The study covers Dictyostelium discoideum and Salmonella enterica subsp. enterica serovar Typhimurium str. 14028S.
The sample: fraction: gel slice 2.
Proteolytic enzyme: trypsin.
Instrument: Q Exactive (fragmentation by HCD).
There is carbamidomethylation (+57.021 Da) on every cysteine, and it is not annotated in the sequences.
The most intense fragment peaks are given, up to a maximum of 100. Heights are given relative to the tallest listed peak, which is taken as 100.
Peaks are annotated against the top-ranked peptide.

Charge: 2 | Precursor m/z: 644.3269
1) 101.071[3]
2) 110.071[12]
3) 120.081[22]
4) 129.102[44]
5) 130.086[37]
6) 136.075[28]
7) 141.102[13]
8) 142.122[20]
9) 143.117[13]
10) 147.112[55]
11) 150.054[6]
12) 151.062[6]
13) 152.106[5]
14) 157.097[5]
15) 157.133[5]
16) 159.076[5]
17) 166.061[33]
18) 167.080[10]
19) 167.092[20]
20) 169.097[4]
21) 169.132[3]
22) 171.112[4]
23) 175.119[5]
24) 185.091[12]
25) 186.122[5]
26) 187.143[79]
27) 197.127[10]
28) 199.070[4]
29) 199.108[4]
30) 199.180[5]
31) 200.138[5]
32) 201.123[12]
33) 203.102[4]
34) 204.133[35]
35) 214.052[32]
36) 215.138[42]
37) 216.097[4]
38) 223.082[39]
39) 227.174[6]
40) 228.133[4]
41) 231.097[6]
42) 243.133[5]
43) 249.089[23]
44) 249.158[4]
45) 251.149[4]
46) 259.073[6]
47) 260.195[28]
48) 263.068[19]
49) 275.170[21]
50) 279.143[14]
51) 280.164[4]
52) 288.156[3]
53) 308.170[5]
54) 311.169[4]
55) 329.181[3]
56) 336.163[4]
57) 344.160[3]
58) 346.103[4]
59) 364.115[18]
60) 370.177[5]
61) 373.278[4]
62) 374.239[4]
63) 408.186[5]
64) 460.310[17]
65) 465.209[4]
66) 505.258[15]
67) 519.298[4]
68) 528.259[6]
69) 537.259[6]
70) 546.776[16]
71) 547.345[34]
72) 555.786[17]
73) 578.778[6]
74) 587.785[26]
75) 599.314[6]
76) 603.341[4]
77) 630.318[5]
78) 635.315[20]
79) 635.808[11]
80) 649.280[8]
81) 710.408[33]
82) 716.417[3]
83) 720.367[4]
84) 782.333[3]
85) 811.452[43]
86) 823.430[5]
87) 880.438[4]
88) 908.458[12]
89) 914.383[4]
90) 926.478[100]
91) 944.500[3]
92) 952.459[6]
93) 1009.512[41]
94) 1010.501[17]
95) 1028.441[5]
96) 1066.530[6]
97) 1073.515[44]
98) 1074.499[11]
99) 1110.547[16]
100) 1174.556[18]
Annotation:
| m/z | ion |
|---|---|
| 129.102 | y1-H2O |
| 130.086 | y1-NH3 |
| 136.075 | immonium Y |
| 147.112 | y1 |
| 187.143 | a2 |
| 197.127 | b2-H2O |
| 199.180 | internal-LI-CO |
| 201.123 | internal-SL |
| 215.138 | b2 |
| 227.174 | internal-LI |
| 249.089 | internal-TM(+15.99) |
| 260.195 | y2 |
| 263.068 | internal-M(+15.99)D |
| 288.156 | internal-SSL |
| 344.160 | b3-H2O |
| 346.103 | internal-TM(+15.99)D-H2O |
| 364.115 | internal-TM(+15.99)D |
| 373.278 | y3 |
| 460.310 | y4 |
| 505.258 | y9-CH4SO++ |
| 528.259 | y9-H2O++ |
| 537.259 | y9++ |
| 547.345 | y5 |
| 555.786 | y10-CH4SO++ |
| 578.778 | y10-H2O++ |
| 587.785 | y10++ |
| 635.315 | p-H2O++ |
| 635.808 | p-NH3++ |
| 710.408 | y6 |
| 811.452 | y7 |
| 908.458 | y8-H2O |
| 926.478 | y8 |
| 1009.512 | y9-CH4SO |
| 1073.515 | y9 |
| 1174.556 | y10 |
Potential peptides:
- ITM(+15.99)DTYSSLIK (99%)
PTMs: oxidation on M3 | Formula: C56H94N12O20S | Theoretical neutral mass: 1286.6428 Da | Mass error: -2.8 ppm | Explained intensity: 60% | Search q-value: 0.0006 | Source protein: von Willebrand factor A domain-containing protein DDB_G0286969 (DDB_G0286969, C7G046) | Location: 1327-1337 | Species: Dictyostelium discoideum | Precursor neutral mass: 1286.639 Da